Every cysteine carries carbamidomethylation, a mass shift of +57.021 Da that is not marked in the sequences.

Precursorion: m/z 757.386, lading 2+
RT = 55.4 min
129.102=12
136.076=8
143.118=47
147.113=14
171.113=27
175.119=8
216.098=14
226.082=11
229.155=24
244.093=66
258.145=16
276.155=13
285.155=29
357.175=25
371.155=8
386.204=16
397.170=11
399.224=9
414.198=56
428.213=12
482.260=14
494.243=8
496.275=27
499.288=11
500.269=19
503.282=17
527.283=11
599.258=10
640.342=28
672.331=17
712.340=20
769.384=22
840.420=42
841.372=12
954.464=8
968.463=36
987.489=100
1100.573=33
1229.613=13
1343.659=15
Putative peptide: AVNEIFAEHNIEK - high
Theoretical neutral mass: 1512.7573 Da; Bond coverage: 10 of 12; Protein's organism: Phaffia rhodozyma
Assigned peaks:
147.113  y1
276.155  y2
503.282  y4
640.342  y5
769.384  y6
840.420  y7
987.489  y8
494.243  y8++
1100.573  y9
1229.613  y10
1343.659  y11
672.331  y11++
171.113  b2
285.155  b3
414.198  b4
527.283  b5
129.102  y1-H2O
258.145  y2-H2O
397.170  b4-NH3
143.118  a2
386.204  a4
499.288  a5
216.098  int NE-CO
226.082  int NE-H2O
244.093  int NE
357.175  int NEI

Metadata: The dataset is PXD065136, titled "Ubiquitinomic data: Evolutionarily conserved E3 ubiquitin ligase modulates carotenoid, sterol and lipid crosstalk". The sample material stems from Phaffia rhodozyma. Experimental condition: strain: CBS 6938; material: cells; time: 12 h culture; extract: K-ε-GG ubiquitin remnant peptide enrichment. Enzyme used for proteolysis: trypsin. Acquired on Q Exactive HF-X with HCD.